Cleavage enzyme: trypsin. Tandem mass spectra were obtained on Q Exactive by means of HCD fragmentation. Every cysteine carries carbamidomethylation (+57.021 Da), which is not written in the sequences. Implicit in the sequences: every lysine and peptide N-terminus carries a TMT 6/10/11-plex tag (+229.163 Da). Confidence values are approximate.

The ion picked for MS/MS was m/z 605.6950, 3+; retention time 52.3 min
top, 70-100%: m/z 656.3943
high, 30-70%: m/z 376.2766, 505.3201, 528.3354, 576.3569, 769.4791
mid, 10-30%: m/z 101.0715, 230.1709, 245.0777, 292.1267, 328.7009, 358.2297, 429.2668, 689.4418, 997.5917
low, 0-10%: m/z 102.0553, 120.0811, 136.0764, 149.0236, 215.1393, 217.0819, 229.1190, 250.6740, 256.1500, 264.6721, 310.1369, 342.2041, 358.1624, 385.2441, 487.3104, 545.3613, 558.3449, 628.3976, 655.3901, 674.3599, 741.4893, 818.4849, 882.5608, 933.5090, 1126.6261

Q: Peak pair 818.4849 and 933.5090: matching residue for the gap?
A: It works out to 115.0241, which fits aspartate (D) (residue mass 115.0269).

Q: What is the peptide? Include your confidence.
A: {"QAVQILDELAEK": 0.99}

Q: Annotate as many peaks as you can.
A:
| m/z | ion |
|---|---|
| 101.07 | imm. Q |
| 102.06 | imm. E |
| 217.08 | DE-CO internal |
| 229.12 | LD internal |
| 230.17 | cleaved tag |
| 245.08 | DE internal |
| 342.20 | ILD internal |
| 358.16 | LDE internal |
| 358.23 | b1 |
| 376.28 | y1 |
| 429.27 | b2 |
| 487.31 | y2-H2O |
| 505.32 | y2 |
| 528.34 | b3 |
| 558.34 | y3-H2O |
| 576.36 | y3 |
| 628.40 | a4 |
| 656.39 | b4 |
| 689.44 | y4 |
| 769.48 | b5 |
| 818.48 | y5 |
| 882.56 | b6 |
| 933.51 | y6 |
| 997.59 | b7 |
| 1126.63 | b8 |

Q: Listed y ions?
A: y1, y2, y3, y4, y5 and y6.

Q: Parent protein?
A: Endophilin-A2 (SH3GL1, Q99961), residues 228 to 239.

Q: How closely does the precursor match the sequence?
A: The m/z should be 605.6924 in theory, so the error is +4.2 ppm.